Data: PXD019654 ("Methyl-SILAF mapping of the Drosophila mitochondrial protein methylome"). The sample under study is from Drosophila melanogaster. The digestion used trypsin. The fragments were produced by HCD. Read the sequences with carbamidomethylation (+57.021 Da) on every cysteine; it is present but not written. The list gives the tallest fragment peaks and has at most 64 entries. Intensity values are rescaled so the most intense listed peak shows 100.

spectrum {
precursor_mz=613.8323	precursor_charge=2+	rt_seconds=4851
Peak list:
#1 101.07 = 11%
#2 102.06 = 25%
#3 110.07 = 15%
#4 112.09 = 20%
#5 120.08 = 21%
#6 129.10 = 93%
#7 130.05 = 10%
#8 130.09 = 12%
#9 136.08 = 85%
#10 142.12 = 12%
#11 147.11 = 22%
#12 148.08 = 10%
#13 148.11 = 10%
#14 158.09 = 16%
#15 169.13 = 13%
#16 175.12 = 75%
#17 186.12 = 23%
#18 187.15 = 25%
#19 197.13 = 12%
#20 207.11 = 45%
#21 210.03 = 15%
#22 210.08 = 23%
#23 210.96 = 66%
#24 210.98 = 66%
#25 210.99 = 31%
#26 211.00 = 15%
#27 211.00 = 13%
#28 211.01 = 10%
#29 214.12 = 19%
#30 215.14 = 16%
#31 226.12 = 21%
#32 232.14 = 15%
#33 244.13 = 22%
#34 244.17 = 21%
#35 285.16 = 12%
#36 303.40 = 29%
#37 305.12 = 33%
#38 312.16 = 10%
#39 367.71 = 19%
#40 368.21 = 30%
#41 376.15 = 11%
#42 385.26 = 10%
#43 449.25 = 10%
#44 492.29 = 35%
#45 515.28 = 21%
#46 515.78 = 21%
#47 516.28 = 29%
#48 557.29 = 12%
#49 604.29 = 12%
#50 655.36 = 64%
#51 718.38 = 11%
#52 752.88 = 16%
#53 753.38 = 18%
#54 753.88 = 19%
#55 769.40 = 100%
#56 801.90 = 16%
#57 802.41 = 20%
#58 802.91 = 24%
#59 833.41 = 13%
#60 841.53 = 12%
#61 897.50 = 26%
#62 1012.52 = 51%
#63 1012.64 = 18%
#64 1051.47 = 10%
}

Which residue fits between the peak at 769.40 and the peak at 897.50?
Observed 128.10, residue mass 128.09, matched to lysine (K).

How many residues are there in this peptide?
10 residues long.

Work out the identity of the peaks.
y1 (175.12), y2 (232.14), y4 (492.29), y5 (655.36), y6 (769.40), y7 (897.50), y7 2+ (449.25), y8 (1012.52), y9 2+ (557.29), b2 (215.14), y1-NH3 (158.09), b2-H2O (197.13), b3-H2O (312.16), a2 (187.15), Imm-R-NH3 (112.09), Imm-F (120.08), Imm-Y (136.08)

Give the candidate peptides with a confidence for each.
{"LTDKNYFLGR": "99%"}